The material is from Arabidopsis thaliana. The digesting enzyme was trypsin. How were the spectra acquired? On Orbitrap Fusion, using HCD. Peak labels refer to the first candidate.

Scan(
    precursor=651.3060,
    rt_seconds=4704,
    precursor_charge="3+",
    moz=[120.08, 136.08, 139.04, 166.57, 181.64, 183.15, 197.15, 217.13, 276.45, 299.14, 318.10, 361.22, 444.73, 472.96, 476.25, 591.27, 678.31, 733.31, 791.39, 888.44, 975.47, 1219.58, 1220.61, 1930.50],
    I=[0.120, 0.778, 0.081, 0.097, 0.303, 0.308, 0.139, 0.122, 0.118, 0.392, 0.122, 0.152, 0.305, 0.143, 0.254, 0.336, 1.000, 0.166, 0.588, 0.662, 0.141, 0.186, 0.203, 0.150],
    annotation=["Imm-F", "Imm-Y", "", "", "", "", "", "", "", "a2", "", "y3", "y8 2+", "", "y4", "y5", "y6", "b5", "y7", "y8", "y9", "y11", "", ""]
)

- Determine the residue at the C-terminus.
  Arginine (R)

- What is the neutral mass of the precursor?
  1950.896 Da, i.e. (m/z − 1.00728) × 3.

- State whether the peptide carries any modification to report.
  Nope.

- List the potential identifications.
  YYDKYPFSPLSDDVSR [99%]

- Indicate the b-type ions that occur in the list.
  b5.

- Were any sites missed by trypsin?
  1 skipped, after K4.

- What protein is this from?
  Retinal-binding protein (TOPTELOMERE.1, F4K7W6), residues 18 to 33; the same sequence is also encoded elsewhere (other genes: 2).

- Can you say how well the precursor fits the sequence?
  Theory gives m/z 651.3073; the error is then -1.9 ppm.